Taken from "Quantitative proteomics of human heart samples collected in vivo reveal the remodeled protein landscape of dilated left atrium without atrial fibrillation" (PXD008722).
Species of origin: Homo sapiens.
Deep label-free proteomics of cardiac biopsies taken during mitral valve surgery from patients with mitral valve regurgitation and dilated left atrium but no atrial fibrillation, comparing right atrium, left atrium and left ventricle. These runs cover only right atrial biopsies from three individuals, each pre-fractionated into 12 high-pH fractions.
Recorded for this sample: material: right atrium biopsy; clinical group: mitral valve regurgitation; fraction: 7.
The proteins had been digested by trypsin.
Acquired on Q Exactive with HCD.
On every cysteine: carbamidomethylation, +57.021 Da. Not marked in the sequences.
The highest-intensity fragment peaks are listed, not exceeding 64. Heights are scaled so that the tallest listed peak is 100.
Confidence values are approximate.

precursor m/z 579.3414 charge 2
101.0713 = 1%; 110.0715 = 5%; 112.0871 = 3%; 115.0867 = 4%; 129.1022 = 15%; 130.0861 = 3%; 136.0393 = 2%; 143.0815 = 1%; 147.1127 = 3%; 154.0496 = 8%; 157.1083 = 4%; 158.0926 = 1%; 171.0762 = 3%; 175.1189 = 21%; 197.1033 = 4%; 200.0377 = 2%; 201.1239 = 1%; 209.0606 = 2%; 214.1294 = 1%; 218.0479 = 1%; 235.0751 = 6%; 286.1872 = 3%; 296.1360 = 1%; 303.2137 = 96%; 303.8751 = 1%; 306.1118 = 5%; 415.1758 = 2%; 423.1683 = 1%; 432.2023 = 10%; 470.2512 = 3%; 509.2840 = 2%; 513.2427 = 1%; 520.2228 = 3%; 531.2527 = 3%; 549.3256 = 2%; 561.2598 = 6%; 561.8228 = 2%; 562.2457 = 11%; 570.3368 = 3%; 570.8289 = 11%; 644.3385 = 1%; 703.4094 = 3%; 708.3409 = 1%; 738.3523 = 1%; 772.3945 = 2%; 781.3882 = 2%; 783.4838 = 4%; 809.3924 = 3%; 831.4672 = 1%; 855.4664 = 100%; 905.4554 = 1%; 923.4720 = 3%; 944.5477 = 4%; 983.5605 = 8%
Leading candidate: GRLQAITDKR (prob. 0.99)
Elemental formula: C48H88N18O15; Calculated mass: 1156.6677 Da; Error: +0.5 ppm; Explained intensity: 68%; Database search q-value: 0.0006; Protein match: Palmdelphin (PALMD, Q9NP74); Species: Homo sapiens; Stretches of unproven order: G1-R2, A5-D8
Peak annotations:
- y1 +R, 175.1189
- y2 +K, 303.2137
- y6, 703.4094
- y7 +Q, 831.4672
- y8 +L, 944.5477
- b2 +GR, 214.1294
- b8, 855.4664
- b9 +K, 983.5605
- y1-H2O, 157.1083
- y1-NH3, 158.0926
- y2-NH3, 286.1872
- b2-NH3, 197.1033
- b5-NH3, 509.2840
- precursor-H2O++, 570.3368
- precursor-NH3++, 570.8289
- Imm-Q, 101.0713
- Imm-R-NH3, 112.0871